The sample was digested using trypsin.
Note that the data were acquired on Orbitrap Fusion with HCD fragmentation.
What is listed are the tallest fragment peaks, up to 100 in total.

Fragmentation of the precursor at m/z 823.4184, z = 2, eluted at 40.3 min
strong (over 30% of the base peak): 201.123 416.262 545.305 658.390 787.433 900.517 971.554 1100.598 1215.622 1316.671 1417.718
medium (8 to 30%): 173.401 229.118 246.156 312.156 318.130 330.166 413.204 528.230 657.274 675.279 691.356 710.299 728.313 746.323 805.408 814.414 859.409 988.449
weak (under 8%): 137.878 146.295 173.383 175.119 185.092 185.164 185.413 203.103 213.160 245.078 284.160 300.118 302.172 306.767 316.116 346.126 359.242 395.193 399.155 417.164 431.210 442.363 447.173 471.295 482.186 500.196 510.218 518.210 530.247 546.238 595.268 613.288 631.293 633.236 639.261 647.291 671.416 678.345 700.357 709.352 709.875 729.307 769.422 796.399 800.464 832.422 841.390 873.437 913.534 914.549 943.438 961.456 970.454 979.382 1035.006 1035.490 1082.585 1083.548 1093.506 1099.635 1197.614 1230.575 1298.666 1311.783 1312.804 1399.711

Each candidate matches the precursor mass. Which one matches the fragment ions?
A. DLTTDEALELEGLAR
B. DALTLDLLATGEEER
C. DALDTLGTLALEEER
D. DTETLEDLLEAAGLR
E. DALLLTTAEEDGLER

Answer: A

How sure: very strong, 99%
Matched peaks: y8 900.517, y7 787.433, y9 971.554, y12 1316.671, y11 1215.622, y6 658.390, y10 1100.598, y4 416.262, a2 201.123, y5 545.305, y13 1417.718, b2 229.118, b7 746.323, b3 330.166, b4-H2O 413.204, b7-H2O 728.313, precursor-H2O²⁺ 814.414, y2 246.156, b9 988.449, b6-H2O 657.274, b8 859.409, b6 675.279, internal TTD 318.130, b5-H2O 528.230, b3-H2O 312.156, b8-H2O 841.390, y7-H2O 769.422, internal TTDE 447.173, y13-H2O²⁺ 700.357, y10-H2O 1082.585, internal TT-H2O 185.092, y1 175.119, b5 546.238, y12-H2O 1298.666, y13-H2O 1399.711, y11-H2O 1197.614, internal TTD-H2O 300.118, y3 359.242, internal TDE 346.126, internal DEA 316.116, internal TDEA 417.164, internal TT 203.103, b11 1230.575, b4 431.210, a6 647.291, internal DE 245.078, a3 302.172